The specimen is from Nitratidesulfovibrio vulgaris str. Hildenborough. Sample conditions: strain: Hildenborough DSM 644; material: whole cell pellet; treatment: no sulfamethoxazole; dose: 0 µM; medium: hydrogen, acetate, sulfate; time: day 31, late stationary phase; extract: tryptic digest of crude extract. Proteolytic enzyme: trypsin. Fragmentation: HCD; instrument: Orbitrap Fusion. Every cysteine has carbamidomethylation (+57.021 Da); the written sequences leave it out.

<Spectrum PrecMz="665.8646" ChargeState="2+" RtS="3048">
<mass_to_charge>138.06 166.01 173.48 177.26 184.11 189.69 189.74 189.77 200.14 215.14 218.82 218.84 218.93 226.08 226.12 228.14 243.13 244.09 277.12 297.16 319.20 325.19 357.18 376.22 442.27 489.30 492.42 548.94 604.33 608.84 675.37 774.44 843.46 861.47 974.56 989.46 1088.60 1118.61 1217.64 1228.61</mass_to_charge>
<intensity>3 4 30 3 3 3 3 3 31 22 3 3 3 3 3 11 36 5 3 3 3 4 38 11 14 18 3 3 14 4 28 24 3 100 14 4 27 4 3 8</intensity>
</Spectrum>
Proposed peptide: LENISVADLGTAK
Estimated probability: 99%
Other contenders: none close
Mods: none | Chemical formula: C57H99N15O21 | Theoretical neutral mass: 1329.7140 Da | Error: +0.5 ppm | From protein: Chaperonin GroEL (groEL, Q72AL6) | Residues: 309-321 | Protein's organism: Nitratidesulfovibrio vulgaris | Order taken from the database: T11-K13
Peak annotations:
ion	m/z
y(2)-H2O	200.14
a(2)	215.14
internal EN-H2O	226.08
internal NI	228.14
b(2)	243.13
internal EN	244.09
y(3)	319.20
b(3)	357.18
y(4)	376.22
y(5)	489.30
y(6)	604.33
y(7)	675.37
y(8)	774.44
y(9)-H2O	843.46
y(9)	861.47
y(10)	974.56
y(11)	1088.60
y(12)	1217.64